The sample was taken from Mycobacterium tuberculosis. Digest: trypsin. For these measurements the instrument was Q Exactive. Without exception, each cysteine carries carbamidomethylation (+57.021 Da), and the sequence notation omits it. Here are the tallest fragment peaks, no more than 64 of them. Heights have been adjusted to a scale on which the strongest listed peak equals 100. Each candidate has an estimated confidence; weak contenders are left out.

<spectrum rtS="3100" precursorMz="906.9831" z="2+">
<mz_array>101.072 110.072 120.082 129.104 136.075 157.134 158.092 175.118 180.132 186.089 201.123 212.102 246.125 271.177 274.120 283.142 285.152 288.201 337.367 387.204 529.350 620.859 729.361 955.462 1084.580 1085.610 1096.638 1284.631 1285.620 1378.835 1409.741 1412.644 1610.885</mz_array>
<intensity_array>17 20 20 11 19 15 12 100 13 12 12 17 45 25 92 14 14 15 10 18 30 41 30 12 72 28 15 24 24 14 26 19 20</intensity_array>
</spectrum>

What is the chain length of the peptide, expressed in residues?
Length: 15 residues.

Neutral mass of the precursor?
Subtract 1.00728 from the m/z and multiply the result by 2: 1811.952 Da.

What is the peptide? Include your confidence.
SWIADRPEISEQLLR
Confidence: almost certain
Also possible: none found

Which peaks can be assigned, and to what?
175.118 y1 | 274.120 b2 | 1084.580 y9 | 246.125 a2 | 620.859 y10++ | 529.350 y4 | 729.361 b6 | 1409.741 y12-NH3 | 271.177 y2-NH3 | 1284.631 b11 | 387.204 b3 | 101.072 Q immonium | 288.201 y2 | 158.092 y1-NH3 | 201.123 internal-IS | 955.462 b8

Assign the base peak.
Assignment for m/z 175.118: y1, i.e. the last residue (R), charge 1+.

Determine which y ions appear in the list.
y1, y2, y4, y9 and y10.